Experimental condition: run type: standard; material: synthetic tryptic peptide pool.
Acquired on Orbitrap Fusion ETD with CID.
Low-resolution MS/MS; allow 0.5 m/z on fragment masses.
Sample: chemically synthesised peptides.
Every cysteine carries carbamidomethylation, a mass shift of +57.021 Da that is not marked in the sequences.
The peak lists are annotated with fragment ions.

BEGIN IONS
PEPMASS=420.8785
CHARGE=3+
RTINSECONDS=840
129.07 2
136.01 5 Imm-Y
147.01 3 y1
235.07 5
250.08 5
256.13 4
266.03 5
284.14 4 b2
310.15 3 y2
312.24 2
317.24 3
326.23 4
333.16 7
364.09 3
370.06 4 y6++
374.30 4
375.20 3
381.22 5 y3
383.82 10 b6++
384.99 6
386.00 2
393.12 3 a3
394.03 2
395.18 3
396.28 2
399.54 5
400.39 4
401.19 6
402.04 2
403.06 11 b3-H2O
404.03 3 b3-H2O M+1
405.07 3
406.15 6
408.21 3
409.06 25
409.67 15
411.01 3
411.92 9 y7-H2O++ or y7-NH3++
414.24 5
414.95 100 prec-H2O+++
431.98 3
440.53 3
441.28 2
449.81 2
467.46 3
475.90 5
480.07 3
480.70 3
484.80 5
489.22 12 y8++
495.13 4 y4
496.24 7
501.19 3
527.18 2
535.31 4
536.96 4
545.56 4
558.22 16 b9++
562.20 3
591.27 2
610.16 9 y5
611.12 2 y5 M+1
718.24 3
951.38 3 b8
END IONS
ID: [+42.0106]-KIHTEDNAYK
Match confidence: high
Runners-up: none found
PTMs: acetylation on the N-terminus
Chemical formula: C55H85N15O19
Backbone bonds with an ion: 7 of 9
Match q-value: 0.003
Order taken from the database: K1-I2, H3-T4